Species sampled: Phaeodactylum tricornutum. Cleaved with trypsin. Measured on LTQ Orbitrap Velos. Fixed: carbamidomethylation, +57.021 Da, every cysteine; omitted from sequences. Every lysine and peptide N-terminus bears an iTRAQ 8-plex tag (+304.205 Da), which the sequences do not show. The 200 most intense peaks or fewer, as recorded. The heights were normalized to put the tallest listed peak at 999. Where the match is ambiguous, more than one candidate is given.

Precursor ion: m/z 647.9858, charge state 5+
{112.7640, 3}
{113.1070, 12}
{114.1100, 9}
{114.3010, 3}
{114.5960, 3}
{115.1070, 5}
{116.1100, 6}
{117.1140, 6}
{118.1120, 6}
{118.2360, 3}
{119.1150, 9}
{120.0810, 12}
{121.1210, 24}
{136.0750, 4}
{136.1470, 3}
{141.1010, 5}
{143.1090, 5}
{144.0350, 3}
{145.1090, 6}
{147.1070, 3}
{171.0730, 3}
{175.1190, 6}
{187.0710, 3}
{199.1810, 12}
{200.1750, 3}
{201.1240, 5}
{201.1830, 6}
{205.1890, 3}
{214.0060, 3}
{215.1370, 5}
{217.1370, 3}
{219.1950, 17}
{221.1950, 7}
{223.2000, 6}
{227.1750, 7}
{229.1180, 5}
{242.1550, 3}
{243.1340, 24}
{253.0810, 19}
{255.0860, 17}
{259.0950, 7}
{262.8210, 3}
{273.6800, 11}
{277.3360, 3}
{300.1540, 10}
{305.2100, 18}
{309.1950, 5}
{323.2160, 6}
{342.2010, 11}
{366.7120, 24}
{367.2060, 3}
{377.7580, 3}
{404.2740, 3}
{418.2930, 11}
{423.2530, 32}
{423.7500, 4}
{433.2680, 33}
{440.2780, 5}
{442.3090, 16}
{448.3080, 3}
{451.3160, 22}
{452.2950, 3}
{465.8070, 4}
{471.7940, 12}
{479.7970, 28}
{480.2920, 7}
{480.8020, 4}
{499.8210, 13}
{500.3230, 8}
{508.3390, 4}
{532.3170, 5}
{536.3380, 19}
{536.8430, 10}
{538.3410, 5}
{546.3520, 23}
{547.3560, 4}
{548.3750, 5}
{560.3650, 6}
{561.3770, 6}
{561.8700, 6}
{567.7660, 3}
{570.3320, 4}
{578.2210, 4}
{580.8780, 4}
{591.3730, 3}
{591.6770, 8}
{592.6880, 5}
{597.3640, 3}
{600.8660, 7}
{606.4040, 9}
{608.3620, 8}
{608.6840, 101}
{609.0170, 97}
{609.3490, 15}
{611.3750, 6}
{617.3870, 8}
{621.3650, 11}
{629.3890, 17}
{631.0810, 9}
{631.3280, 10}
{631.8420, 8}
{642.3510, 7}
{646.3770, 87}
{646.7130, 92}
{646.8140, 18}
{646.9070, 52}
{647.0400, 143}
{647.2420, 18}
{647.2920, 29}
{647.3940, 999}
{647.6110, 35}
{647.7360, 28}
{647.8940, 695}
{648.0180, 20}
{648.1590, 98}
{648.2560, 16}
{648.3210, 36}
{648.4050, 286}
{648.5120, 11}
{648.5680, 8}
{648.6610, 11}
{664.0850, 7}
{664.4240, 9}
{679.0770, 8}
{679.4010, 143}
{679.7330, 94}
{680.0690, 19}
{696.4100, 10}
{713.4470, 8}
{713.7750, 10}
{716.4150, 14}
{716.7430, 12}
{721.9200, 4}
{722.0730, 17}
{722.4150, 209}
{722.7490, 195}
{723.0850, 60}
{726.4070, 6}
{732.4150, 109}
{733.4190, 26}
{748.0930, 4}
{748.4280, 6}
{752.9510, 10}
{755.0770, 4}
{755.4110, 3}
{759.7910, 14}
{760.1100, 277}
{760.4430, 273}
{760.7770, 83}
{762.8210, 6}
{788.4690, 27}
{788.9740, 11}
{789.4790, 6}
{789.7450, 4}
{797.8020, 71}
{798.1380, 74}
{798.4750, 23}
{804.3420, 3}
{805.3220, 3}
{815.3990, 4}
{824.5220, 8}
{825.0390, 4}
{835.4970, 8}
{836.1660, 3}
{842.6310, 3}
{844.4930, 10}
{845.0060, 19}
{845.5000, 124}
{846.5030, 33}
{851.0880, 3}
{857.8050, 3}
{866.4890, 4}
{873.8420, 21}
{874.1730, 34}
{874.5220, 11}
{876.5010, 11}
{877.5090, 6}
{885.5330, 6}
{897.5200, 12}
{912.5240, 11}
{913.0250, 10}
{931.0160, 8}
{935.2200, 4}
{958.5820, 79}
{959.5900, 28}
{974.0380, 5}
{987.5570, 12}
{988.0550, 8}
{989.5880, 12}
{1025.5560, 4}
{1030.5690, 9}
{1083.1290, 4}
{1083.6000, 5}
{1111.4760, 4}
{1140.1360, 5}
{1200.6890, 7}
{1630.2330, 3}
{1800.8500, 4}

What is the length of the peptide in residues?
A total of 20 residues.

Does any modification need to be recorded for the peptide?
Modifications to report: none.

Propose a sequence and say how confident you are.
{"QLADLIIEVLPTRLDQDDKK": "99%"}

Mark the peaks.
113.11 = tag reporter, 114.11 = tag reporter, 115.11 = tag reporter, 116.11 = tag reporter, 117.11 = tag reporter, 118.11 = tag reporter, 119.12 = tag reporter, 121.12 = tag reporter, 187.07 = int AD, 199.18 = int LI-CO, 201.12 = int DL-CO, 215.14 = int IE-CO, 227.18 = int LI, 229.12 = int DL, 243.13 = int IE, 300.15 = int LAD, 305.21 = whole tag, 342.20 = int DLI, 433.27 = b1, 442.31 = y2++, 451.32 = y1, 499.82 = y3++, 500.32 = y3++ isotope, 546.35 = b2, 547.36 = b2 isotope, 608.68 = y10+++, 609.02 = y10+++ isotope, 609.35 = y10+++ 2nd isotope, 617.39 = b3, 621.37 = y5++, 646.38 = y11+++, 646.71 = y11+++ isotope, 679.40 = y12+++, 679.73 = y12+++ isotope, 680.07 = y12+++ 2nd isotope, 722.42 = y13+++, 722.75 = y13+++ isotope, 723.09 = y13+++ 2nd isotope, 726.41 = y7-H2O++, 732.42 = b4, 733.42 = b4 isotope, 760.11 = y14+++, 760.44 = y14+++ isotope, 760.78 = y14+++ 2nd isotope, 797.80 = y15+++, 798.14 = y15+++ isotope, 798.48 = y15+++ 2nd isotope, 835.50 = y16+++, 845.50 = b5, 846.50 = b5 isotope, 873.84 = y17+++, 874.17 = y17+++ isotope, 897.52 = y18+++, 912.52 = y10++, 913.03 = y10++ isotope, 935.22 = y19+++, 958.58 = b6, 959.59 = b6 isotope, 1083.13 = y13++

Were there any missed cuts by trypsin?
The sequence shows 2: after R13 and K19.

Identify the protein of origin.
Phosphoribulokinase (Prk, B5Y5F0), residues 237 to 256.

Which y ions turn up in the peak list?
y1, y2, y3, y5, y10, y11, y12, y13, y14, y15, y16, y17, y18 and y19.